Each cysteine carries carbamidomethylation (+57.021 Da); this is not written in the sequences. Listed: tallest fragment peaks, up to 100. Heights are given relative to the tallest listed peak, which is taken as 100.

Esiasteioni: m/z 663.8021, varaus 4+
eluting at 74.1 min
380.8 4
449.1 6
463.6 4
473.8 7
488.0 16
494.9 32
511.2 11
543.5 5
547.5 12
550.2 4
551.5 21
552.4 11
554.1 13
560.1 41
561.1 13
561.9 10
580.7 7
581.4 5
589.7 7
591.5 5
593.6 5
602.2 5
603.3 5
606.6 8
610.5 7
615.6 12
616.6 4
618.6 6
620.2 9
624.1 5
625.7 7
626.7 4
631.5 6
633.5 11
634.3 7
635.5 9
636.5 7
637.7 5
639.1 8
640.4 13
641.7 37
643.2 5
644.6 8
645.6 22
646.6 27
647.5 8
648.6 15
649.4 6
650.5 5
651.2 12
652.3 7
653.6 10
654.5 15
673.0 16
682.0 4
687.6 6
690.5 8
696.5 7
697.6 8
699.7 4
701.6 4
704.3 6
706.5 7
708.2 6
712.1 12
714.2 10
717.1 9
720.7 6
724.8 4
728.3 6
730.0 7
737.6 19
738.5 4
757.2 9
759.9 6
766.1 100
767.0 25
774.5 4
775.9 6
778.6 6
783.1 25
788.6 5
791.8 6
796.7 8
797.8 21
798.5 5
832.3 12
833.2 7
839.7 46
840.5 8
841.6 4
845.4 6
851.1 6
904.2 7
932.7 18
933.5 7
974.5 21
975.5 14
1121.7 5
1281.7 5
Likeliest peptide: TCLHYLGEFGEDQIYEAHQQGR selected as M+1 (speculative); alternatively TCLHYLGEFGEDQIYEAHQ[Deamidated]QGR (speculative); alternatively TCLHYLGEFGEDQIYEAHQQ[Deamidated]GR (speculative); alternatively TCLHYLGEFGEDQ[Deamidated]IYEAHQQGR (speculative)
Protein: Marginal zone B- and B1-cell-specific protein (MZB1, Q8WU39); Position in protein: 142-163; Taxon: Homo sapiens; Precursor neutral mass: 2651.179 Da (M+1 peak)
Fragment assignments (first sequence):
b8²⁺ or y4: 488.0
y8²⁺: 494.9
y13³⁺: 511.2
y9²⁺: 551.5
y14³⁺: 560.1
y10²⁺: 615.6
b11²⁺: 654.5
y11²⁺: 673.0
b12²⁺: 712.1
y18³⁺: 714.2
y12²⁺: 737.6
y13²⁺: 766.1
b13²⁺: 775.9
b14²⁺: 832.3
y14²⁺: 839.7
b7: 845.4
y16²⁺: 932.7
b8: 974.5
b8 13C: 975.5

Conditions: The sample under study is from Homo sapiens. Sample details: material: colon tumour tissue, pooled from 10 patients; clinical group: colorectal cancer stage II and III. For digestion, trypsin was used. The fragmentation method was CID, and the measurements were made on LTQ Orbitrap Velos. Fragment tolerance: 0.5 m/z.